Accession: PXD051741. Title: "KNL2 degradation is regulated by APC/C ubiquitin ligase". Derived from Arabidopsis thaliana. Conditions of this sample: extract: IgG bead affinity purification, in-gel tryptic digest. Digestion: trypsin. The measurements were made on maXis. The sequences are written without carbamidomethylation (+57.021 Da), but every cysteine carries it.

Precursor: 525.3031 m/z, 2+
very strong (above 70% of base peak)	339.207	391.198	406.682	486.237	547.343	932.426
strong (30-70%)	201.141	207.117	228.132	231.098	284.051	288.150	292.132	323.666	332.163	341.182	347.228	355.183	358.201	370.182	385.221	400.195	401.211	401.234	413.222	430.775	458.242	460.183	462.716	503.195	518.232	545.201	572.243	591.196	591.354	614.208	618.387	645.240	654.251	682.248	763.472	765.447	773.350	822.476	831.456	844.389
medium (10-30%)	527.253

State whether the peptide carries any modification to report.
No, nothing to report.

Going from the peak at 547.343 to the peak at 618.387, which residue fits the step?
The gap is 71.044, which matches alanine (A), residue mass 71.037.

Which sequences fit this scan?
NLGFASLSLK, very strong, 99%

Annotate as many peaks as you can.
m/z 228.132: b2
m/z 347.228: y3
m/z 486.237: b5-NH3
m/z 547.343: y5
m/z 618.387: y6
m/z 765.447: y7
m/z 822.476: y8

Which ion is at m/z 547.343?
The ion at m/z 547.343 is y5, corresponding to the last 5 residues (SLSLK), charge 1+.